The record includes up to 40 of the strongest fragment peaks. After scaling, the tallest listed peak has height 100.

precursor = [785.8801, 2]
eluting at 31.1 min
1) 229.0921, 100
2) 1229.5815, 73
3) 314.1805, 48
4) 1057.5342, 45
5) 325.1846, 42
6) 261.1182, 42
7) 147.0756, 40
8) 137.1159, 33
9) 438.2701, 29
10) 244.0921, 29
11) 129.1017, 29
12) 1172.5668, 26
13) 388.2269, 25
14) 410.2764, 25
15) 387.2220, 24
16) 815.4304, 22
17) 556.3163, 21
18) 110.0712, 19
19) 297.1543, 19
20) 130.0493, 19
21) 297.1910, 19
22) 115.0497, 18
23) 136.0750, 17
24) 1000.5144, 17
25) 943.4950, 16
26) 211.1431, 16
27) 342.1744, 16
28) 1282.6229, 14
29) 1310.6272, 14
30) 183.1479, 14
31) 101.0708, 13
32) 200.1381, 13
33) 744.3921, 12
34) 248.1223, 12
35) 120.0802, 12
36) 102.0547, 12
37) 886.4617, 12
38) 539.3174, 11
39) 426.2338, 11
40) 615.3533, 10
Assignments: {"imm(Q)": 101.0708, "b2": 115.0497, "y1-NH3": 130.0493, "y1": 147.0756, "b3": 229.0921, "y2-NH3": 244.0921, "y2": 261.1182, "a4": 314.1805, "b4": 342.1744, "y6": 744.3921, "y7": 815.4304, "y8": 886.4617, "y9": 943.4950, "y10": 1000.5144, "y11": 1057.5342, "y12": 1172.5668, "y13": 1229.5815, "b15": 1310.6272}
Assignment: GGNIGDGGGAADRVINQ
Confidence in the match: very strong
Chemical formula: C62H103N23O25 | Monoisotopic mass: 1569.7495 Da | Mass error: -2.5 ppm | Intensity explained: 57% | Bond coverage: 12 of 16 | Species: Homo sapiens | Order taken from the database: D12-I15

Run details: The sample under study is from Homo sapiens. MS2 fragmentation method: HCD.